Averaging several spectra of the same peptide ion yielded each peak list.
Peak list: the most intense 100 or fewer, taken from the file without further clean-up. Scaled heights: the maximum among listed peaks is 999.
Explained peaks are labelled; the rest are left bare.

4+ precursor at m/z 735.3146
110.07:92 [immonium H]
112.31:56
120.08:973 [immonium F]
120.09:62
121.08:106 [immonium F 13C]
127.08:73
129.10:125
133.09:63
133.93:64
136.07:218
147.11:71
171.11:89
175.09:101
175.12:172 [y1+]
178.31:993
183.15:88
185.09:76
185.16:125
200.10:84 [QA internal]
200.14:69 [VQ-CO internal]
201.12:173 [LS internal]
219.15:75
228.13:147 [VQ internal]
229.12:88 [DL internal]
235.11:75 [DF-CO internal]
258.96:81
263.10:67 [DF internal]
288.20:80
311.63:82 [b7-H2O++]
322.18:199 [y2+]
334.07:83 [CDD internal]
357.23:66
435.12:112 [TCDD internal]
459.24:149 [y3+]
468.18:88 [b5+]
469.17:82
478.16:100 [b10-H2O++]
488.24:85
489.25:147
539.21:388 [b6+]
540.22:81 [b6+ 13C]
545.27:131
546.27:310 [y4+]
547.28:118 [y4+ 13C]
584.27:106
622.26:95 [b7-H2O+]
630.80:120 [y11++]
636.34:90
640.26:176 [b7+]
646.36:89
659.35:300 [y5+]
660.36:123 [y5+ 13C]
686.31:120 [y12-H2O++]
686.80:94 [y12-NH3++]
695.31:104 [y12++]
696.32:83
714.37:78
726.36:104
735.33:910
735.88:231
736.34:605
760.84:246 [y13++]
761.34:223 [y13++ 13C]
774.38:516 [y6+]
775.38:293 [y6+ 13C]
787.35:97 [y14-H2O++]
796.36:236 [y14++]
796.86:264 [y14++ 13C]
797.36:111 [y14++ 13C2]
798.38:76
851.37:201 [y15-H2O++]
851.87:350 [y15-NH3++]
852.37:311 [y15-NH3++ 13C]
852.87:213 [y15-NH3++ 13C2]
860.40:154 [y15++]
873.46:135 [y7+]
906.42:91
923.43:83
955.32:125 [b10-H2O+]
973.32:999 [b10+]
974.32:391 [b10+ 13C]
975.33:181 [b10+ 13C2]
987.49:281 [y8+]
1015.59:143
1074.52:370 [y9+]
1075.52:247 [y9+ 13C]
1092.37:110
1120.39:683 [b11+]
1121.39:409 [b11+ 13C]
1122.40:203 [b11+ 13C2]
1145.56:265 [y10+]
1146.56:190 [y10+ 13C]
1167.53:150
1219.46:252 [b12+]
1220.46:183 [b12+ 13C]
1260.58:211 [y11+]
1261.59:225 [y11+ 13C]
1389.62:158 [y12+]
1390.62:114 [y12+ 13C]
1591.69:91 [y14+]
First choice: HDGSAATCDDFVQAMEDASNVDLSHFR
Conf.: very strong
Molecular formula: C121H180N36O46S2
Backbone bonds with an ion: 20 of 26

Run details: In terms of species, the sample is from Escherichia coli. Fragmentation by HCD.